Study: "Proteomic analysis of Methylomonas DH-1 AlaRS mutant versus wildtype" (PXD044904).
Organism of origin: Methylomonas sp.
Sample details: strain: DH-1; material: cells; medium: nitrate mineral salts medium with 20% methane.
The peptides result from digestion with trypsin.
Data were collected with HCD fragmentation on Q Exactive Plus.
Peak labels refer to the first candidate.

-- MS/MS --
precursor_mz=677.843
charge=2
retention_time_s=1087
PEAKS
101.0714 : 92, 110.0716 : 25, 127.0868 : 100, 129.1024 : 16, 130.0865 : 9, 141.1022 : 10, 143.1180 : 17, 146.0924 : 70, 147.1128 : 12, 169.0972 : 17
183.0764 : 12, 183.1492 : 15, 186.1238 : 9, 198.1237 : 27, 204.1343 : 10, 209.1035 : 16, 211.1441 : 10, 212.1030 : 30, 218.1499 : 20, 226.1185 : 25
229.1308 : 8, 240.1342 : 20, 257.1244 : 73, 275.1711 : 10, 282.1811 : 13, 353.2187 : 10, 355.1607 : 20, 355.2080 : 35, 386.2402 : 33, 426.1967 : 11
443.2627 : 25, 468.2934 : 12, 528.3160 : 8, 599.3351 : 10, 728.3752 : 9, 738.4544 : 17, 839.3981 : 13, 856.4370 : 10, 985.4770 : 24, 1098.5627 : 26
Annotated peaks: 147.1128: y1 +K, 218.1499: y2 +A, 355.2080: y3 +H, 468.2934: y4 +L, 599.3351: y5 +M, 728.3752: y6 +E, 856.4370: y7 +Q, 985.4770: y8 +E, 1098.5627: y9 +I, 257.1244: b2 +(+57.02)-AQ, 129.1024: y1-H2O, 130.0865: y1-NH3, 101.0714: a1, 229.1308: a2, 209.1035: HA internal, 110.0716: H immonium
Putative peptide: (+57.02)-AQIEQEMLHAK, probability 70%
Measured neutral mass: 1353.671 Da